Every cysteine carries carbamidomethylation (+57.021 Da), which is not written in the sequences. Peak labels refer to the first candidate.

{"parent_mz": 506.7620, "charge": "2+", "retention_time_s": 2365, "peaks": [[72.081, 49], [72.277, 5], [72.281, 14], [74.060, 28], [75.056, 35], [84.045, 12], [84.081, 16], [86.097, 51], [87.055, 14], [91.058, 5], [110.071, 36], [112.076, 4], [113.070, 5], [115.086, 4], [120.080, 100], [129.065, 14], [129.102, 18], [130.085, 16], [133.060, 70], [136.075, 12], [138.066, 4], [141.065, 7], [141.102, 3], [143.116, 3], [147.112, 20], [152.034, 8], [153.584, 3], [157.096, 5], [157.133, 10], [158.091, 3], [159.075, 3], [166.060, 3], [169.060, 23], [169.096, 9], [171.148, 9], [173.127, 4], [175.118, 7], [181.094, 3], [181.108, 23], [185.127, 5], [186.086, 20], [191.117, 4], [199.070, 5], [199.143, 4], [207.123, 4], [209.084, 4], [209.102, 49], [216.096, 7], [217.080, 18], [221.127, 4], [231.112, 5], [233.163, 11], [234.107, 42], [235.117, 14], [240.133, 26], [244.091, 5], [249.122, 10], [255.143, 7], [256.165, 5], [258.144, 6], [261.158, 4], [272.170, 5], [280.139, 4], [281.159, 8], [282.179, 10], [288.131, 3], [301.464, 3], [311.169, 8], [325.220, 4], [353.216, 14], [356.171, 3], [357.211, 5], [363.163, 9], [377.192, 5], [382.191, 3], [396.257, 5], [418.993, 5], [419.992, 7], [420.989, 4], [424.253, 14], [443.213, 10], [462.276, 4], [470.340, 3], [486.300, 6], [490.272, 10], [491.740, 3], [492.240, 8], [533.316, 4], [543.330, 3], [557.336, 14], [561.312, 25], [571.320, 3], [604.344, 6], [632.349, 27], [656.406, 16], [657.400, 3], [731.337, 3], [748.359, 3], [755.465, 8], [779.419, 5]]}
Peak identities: 133.060 y1 +N | 234.107 y2 +T | 209.102 b2 +HA | 377.192 b4 +PA | 490.272 b5 +L | 561.312 b6 +A | 281.159 b6++ | 632.349 b7 +A | 779.419 b8 +F | 216.096 y2-H2O | 217.080 y2-NH3 | 363.163 y3-H2O | 181.108 a2 | 462.276 a5 | 533.316 a6 | 141.102 internal AP-CO | 157.133 internal AL-CO | 169.096 internal AP | 185.127 internal AL | 221.127 internal FT-CO | 231.112 internal FT-H2O | 240.133 internal APA | 249.122 internal FT | 256.165 internal ALA | 282.179 internal PAL | 353.216 internal APAL | 424.253 internal PALAA | 571.320 internal PALAAF | 74.060 immonium T | 86.097 immonium L/I | 87.055 immonium N | 110.071 immonium H | 120.080 immonium F
Best candidate: HAPALAAFTN - 99%
Chemical formula: C46H69N13O13
Monoisotopic mass: 1011.5138 Da
Explained intensity: 55%
Backbone bonds with an ion: 7 of 9
From protein: Glutamine synthetase (glnA, A0A0K2G9R8)
Residues: 303-312
Organism: Nitrospira moscoviensis
Neutral mass: 1011.509 Da
Cleavage: one end was not made by the enzyme

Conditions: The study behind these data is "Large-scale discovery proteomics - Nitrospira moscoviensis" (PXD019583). Sampled organism(s): Nitrospira moscoviensis. Sample details: run type: fraction series; strain: M-1; genome: NZ_CP011801.1; material: cells; medium: NOB mineral salts medium with nitrite; setting: membrane bioreactor, steady state; extract: soluble protein fraction, high pH reversed-phase fractionated; fraction: high pH fraction 5. Protease used: trypsin. The instrument was Q Exactive.